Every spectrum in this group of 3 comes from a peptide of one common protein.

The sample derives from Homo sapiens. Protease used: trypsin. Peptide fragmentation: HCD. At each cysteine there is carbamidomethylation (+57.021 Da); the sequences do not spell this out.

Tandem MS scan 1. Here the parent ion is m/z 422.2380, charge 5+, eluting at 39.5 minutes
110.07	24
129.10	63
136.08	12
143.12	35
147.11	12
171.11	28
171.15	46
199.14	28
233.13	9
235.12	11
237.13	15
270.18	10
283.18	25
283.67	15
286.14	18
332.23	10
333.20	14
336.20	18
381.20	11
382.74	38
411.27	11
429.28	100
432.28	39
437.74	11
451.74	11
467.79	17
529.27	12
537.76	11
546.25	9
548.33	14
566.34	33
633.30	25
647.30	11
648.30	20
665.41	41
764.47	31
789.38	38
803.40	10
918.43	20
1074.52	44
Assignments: 147.11 y1 +K, 332.23 y3 +GK, 429.28 y4 +P, 566.34 y5 +H, 283.67 y5^2, 665.41 y6 +V, 333.20 y6^2, 764.47 y7 +V, 382.74 y7^2, 432.28 y8^2 +V, 467.79 y9^2 +A, 529.27 b5, 789.38 b7 +PY, 451.74 b8^2 +L, 1074.52 b10 +GD, 537.76 b10^2, 411.27 y4-18, 129.10 a2, 143.12 internal-LG-28, 171.11 internal-LG, 171.15 internal-VV-28, 199.14 internal-VV, 235.12 internal-HP, 237.13 internal-VH, 270.18 internal-VAV, 283.18 internal-PGK, 286.14 internal-LGD, 336.20 internal-VVH, 546.25 internal-PYLGD, 110.07 Imm-H, 136.08 Imm-Y
Rank 1: GVDRTPYLGDVAVVVHPGKK, probability 99%

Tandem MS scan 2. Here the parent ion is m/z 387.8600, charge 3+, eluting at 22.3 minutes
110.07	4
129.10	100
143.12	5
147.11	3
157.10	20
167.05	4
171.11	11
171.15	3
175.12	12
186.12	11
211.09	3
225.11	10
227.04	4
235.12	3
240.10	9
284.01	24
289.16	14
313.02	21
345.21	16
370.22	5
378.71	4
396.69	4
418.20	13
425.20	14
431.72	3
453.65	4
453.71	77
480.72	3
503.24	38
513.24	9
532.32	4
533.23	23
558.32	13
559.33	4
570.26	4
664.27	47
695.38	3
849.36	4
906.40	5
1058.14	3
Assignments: 175.12 y1 +R, 289.16 y2 +N, 418.20 y3 +E, 533.23 y4 +D, 664.27 y5 +M, 396.69 y6^2 +K, 425.20 y7^2 +G, 906.40 y8 +G, 453.71 y8^2, 503.24 y9^2 +V, 157.10 b2 +GV, 129.10 a2, 186.12 internal-GK
Rank 1: GVVGGKMDENR, probability 99%

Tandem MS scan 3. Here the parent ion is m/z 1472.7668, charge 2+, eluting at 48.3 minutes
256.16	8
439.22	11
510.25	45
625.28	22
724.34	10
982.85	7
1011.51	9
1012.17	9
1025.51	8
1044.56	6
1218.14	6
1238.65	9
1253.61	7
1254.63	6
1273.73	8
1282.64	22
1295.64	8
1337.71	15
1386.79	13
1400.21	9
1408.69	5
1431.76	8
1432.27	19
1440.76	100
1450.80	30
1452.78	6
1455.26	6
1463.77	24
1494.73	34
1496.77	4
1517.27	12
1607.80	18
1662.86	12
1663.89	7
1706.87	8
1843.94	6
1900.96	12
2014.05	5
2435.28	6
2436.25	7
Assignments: 439.22 y3 +YEK, 510.25 y4 +A, 625.28 y5 +D, 724.34 y6 +V, 1025.51 y9 +TSL, 1282.64 y11 +KE, 1494.73 y13 +PD, 1607.80 y14 +L, 1706.87 y15 +V, 1843.94 y16 +H, 1900.96 y17 +G, 2014.05 y18 +I, 1295.64 y24^2, 256.16 b3 +AAL, 1044.56 b11, 1238.65 b13 +GH, 1337.71 b14 +V, 1450.80 b15 +L, 1662.86 b17 +PD, 2435.28 b24, 1218.14 b24^2, 1386.79 b15-64, 1440.76 p-64^2, 1463.77 p-18^2
Rank 1: AALVGGTTM(+15.99)IIGHVLPDKETSLVDAYEK, probability 99%

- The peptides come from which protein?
  Dihydropyrimidinase-related protein 5 (DPYSL5, Q9BPU6).

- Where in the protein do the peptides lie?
  AALVGGTTMIIGHVLPDKETSLVDAYEK (88-115), GVVGGKMDENR (362-372), GVDRTPYLGDVAVVVHPGKK (486-505).

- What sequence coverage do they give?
  The peptides cover 59 of the 564 residues, i.e. 10%.